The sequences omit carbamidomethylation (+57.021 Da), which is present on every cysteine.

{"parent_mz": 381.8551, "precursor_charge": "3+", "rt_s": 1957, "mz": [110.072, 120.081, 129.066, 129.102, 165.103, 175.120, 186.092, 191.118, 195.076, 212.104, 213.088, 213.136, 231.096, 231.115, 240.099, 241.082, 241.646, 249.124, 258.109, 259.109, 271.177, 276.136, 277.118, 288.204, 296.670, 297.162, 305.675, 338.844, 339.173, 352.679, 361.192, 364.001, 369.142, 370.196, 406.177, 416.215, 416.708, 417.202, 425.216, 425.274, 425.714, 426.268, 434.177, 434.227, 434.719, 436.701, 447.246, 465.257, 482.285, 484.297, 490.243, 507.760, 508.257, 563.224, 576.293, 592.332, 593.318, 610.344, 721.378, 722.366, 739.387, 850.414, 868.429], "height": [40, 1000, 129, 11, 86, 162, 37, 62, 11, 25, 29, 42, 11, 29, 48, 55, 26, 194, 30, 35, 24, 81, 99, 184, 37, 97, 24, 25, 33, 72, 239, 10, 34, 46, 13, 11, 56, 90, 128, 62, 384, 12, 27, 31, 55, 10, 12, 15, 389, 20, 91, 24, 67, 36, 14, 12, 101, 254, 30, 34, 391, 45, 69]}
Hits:
* GAFQ(deam)EQGHLR [0.90]
Calculated monoisotopic mass: 1142.5469 Da | Error: -3.0 ppm | Matched intensity: 78% | Cleavages seen: 8 of 9 | From protein: Transforming growth factor beta activator LRRC33 (NRROS, Q86YC3) | Residues: 99-108 | Observed mass: 1142.543 Da | Order taken from the database: G1-A2
Fragment assignments:
  110.072 imm(H)
  120.081 imm(F)
  129.066 b2
  175.120 y1
  213.136 y3²⁺
  240.099 EQ-H2O internal
  241.646 y4²⁺
  249.124 FQ(deam)-CO internal
  258.109 EQ internal
  271.177 y2-NH3
  276.136 b3
  277.118 FQ(deam) internal
  288.204 y2
  297.162 y5-NH3²⁺
  305.675 y5²⁺
  339.173 y8³⁺
  361.192 y6-H2O²⁺
  370.196 y6²⁺
  425.714 y7-H2O²⁺
  434.719 y7²⁺
  465.257 y4-NH3
  482.285 y4
  508.257 y8²⁺
  593.318 y5-NH3
  610.344 y5
  721.378 y6-H2O
  722.366 y6-NH3
  739.387 y6
  850.414 y7-H2O
  868.429 y7

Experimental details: The sample was prepared from Homo sapiens. Proteolysis was carried out with trypsin. The peptide ions were fragmented by HCD.